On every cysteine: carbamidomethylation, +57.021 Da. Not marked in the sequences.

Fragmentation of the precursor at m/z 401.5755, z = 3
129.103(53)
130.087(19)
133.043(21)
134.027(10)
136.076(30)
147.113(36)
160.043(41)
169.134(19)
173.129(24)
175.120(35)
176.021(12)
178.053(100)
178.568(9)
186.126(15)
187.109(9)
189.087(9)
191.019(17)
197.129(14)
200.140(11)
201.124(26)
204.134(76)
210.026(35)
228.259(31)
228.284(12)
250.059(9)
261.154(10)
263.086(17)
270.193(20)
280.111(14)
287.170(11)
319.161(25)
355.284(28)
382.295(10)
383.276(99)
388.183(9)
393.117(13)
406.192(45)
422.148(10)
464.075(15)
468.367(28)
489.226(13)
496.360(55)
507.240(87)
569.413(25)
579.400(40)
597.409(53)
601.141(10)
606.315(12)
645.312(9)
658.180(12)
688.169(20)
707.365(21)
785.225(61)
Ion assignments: y1 +K at 147.113 | y2 +G at 204.134 | y3 +D at 319.161 | y4 +S at 406.192 | y5 +T at 507.240 | y6 +V at 606.315 | y7 +T at 707.365 | b2 +RI at 270.193 | b3 +I at 383.276 | b4 +I at 496.360 | b5 +T at 597.409 | y1-H2O at 129.103 | y1-NH3 at 130.087 | y2-H2O at 186.126 | y2-NH3 at 187.109 | y4-H2O at 388.183 | y5-H2O at 489.226 | b5-H2O at 579.400 | a3 at 355.284 | a4 at 468.367 | a5 at 569.413 | int. TV-CO at 173.129 | int. TS at 189.087 | int. TV at 201.124
Candidate: RIIITVTSDGK - very strong, 99%
PTMs: none
Formula: C52H95N15O17
Theoretical neutral mass: 1201.7030 Da
Precursor error: +1.4 ppm
Share of listed intensity explained: 57%
Bonds covered: 9 of 10
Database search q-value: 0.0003
Neutral mass: 1201.705 Da

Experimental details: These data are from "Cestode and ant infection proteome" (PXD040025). Source species: Temnothorax nylanderi. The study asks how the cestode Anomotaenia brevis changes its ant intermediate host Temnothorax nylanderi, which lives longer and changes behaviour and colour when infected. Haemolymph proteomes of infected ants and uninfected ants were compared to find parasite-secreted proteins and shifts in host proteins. The enzyme used for digestion was trypsin. For these measurements the instrument was Q Exactive HF and fragmentation was done by HCD.